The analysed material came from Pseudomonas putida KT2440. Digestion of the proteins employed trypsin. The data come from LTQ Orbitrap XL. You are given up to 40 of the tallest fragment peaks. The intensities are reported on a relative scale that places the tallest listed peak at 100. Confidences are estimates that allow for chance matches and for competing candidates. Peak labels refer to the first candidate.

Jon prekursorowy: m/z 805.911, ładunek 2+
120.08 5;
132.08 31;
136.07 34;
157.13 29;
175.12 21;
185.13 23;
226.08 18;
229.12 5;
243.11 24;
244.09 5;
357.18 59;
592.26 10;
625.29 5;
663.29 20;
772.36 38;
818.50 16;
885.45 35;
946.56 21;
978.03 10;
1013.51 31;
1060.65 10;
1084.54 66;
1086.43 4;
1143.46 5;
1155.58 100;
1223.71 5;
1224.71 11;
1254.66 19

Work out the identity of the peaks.
y1: 175.12
y5: 625.29
y6: 772.36
y7: 885.45
y8: 1013.51
y9: 1084.54
y10: 1155.58
y11: 1254.66
b2: 229.12
b3: 357.18
internal DQ: 244.09
imm. F: 120.08
imm. Y: 136.07

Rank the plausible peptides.
LDQVAAQLFAEYSR (confidence 99%)

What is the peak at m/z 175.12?
m/z 175.12 is due to y1, that is, the last residue (R), charge 1+.

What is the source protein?
Pseudouridine synthase (rluD, A0A140FVZ6), residues 20 to 33.

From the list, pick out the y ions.
y1, y5, y6, y7, y8, y9, y10 and y11.